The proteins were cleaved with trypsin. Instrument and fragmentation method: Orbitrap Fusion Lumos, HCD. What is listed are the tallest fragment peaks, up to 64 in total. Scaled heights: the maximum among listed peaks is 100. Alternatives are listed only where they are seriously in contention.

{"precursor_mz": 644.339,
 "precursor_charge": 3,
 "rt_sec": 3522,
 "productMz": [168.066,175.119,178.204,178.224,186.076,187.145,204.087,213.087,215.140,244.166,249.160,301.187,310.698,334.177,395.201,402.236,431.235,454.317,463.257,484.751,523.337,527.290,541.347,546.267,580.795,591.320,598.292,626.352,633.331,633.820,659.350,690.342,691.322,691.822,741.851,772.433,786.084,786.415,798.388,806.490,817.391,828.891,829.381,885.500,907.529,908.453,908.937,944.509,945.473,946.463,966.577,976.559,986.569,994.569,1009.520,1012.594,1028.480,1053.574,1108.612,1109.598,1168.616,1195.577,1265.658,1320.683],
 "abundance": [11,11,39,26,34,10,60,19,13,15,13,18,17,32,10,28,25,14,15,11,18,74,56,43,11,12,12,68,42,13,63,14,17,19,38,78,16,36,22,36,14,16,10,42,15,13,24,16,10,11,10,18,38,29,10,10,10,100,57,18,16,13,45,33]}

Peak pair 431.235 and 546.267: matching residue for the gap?
A difference of 115.032 is observed; it matches aspartate (D), residue mass 115.027.

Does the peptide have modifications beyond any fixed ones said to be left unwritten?
Yes, it carries carbamidomethylation on C6.

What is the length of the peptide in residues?
16 residues long.

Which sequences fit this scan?
KDKADC[Carbamidomethyl]VQTLLLDQQR
Confidence in the match: 0.99

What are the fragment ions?
175.119 y1, 431.235 y3, 546.267 y4, 659.350 y5, 772.433 y6, 986.569 y8, 817.391 b7, 1028.480 b9-H2O